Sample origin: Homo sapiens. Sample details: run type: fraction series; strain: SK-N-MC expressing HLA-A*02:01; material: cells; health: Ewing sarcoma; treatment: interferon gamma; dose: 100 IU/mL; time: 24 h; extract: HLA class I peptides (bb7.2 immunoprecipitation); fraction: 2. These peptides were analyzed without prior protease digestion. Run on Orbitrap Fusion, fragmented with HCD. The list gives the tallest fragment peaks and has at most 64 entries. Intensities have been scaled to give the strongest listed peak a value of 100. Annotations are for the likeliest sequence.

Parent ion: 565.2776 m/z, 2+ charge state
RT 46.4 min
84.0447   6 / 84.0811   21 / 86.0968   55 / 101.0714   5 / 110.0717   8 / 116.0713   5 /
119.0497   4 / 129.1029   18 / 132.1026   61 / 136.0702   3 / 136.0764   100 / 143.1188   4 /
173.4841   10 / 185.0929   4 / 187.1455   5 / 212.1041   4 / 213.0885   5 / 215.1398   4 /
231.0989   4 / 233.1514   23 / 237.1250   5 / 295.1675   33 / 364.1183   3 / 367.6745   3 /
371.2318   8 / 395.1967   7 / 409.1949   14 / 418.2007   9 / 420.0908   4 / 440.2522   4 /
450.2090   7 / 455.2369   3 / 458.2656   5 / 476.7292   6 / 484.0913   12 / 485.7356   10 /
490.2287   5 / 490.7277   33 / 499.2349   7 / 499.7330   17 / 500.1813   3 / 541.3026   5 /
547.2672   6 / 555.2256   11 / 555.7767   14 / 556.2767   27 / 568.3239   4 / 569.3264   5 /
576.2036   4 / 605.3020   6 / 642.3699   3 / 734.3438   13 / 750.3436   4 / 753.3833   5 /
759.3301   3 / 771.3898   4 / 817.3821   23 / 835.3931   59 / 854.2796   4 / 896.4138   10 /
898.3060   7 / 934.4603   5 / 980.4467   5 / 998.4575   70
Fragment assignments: y1+ (132.10) | y2+ (295.17) | y6+ (759.33) | b3+ (371.23) | b4+ (458.27) | b5+ (605.30) | b6+ (734.34) | b6++ (367.67) | b7+ (835.39) | b7++ (418.20) | b8+ (998.46) | b8++ (499.73) | b4-H2O+ (440.25) | b5-CH4SO+ (541.30) | b7-CH4SO+ (771.39) | b7-H2O+ (817.38) | b7-H2O++ (409.19) | b8-CH4SO+ (934.46) | b8-H2O+ (980.45) | b8-H2O++ (490.73) | prec-H2O++ (556.28) | int ET-H2O (213.09) | int ET (231.10) | int ESM(+15.99) (364.12) | immonium E-H2O (84.04) | immonium K-NH3 (84.08) | immonium L/I (86.10) | immonium Y (136.08)
Top candidate: KLESM(+15.99)ETYL (almost certain, 99%)
Elemental formula: C49H80N10O18S
Calculated mass: 1128.5373 Da
Precursor error: +3.0 ppm
Intensity explained: 71%
Bonds covered: 6 of 8
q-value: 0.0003
Stretches of unproven order: K1-E3